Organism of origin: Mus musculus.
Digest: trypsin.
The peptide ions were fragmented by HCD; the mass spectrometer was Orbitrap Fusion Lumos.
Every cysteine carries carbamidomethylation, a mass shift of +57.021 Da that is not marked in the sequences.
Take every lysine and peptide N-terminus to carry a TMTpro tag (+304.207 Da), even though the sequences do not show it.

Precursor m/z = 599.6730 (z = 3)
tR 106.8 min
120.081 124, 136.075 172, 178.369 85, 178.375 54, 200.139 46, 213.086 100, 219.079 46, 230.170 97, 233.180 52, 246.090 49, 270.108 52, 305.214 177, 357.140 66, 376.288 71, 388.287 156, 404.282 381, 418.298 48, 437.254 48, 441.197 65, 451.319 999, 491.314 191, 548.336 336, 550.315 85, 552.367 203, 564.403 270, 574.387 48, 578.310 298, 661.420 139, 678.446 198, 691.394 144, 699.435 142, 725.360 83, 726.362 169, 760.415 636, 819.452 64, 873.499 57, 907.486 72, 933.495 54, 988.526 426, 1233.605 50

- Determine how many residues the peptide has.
  Length: 11 residues.

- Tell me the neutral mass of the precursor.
  It comes to 1795.997 Da, via (m/z − 1.00728) × 3.

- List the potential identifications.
  VSGPDLDMNLK
Est. probability: 0.99

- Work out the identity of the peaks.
  451.319 y1; 564.403 y2; 678.446 y3; 404.282 b1; 491.314 b2; 548.336 b3; 760.415 b5; 873.499 b6; 988.526 b7; 1233.605 b9; 661.420 y3-17; 907.486 y5-17; 376.288 a1; 213.086 int PD; 246.090 int MN; 270.108 int GPD; 357.140 int SGPD; 441.197 int PDLD; 305.214 whole tag

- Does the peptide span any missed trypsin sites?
  Missed cleavages: none.

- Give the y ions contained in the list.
  y1, y2 and y3.

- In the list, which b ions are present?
  b1, b2, b3, b5, b6, b7 and b9.